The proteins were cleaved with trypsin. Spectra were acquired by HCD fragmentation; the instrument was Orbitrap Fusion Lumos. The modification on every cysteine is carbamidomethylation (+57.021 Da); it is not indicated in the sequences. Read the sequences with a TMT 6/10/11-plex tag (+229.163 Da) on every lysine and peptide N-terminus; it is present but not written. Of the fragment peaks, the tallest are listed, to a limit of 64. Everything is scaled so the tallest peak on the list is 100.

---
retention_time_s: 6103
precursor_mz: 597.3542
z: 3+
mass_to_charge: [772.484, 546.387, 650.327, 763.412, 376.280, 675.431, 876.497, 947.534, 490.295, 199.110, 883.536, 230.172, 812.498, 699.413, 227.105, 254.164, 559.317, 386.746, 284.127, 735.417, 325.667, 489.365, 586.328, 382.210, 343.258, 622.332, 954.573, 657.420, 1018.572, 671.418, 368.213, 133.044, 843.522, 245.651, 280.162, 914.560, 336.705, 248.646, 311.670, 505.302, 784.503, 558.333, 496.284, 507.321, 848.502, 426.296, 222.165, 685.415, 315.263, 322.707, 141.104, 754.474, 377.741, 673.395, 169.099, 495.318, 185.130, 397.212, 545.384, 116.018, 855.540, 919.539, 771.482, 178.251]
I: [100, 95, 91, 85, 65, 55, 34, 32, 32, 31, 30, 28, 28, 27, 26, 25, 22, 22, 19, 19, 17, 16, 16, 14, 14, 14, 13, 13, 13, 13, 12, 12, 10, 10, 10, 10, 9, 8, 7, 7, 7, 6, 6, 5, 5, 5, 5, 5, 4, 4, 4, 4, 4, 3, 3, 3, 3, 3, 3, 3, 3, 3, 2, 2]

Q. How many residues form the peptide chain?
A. It has 12 residues.

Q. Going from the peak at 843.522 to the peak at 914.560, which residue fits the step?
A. Peak-to-peak difference 71.038; matches alanine (A), residue mass 71.037.

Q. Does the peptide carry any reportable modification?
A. Yes: oxidation on M2.

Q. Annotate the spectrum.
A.
133.044: C(cam) immonium
141.104: int(AP-CO)
169.099: int(AP)
185.130: int(IA)
199.110: int(PE-CO)
227.105: int(PE)
230.172: tag ion
284.127: int(PEG)
315.263: a_1
343.258: b_1
376.280: y_1
377.741: y_5-H2O^2+
386.746: y_5^2+
397.212: int(PEGI)
426.296: b_2-CH4SO
489.365: y_2
490.295: b_2
546.387: y_3
586.328: b_3-CH4SO
622.332: a_3
650.327: b_3
657.420: y_4-H2O
675.431: y_4
699.413: b_4-CH4SO
735.417: a_4
754.474: y_5-H2O
763.412: b_4
772.484: y_5
812.498: b_5-CH4SO
843.522: y_6
848.502: a_5
876.497: b_5
883.536: b_6-CH4SO
914.560: y_7
919.539: a_6
947.534: b_6
954.573: b_7-CH4SO
1018.572: b_7

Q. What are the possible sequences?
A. LM[Oxidation]CLIAAPEGIK (confidence 99%)

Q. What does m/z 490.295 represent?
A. The ion b_2 gives the peak at m/z 490.295; it corresponds to the first 2 residues (LM), charge 1+.

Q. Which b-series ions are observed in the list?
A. b1, b2, b3, b4, b5, b6 and b7.

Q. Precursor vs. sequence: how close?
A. Against the calculated m/z of 597.3489, the error is +8.9 ppm.

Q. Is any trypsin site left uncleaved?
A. Missed sites: 0.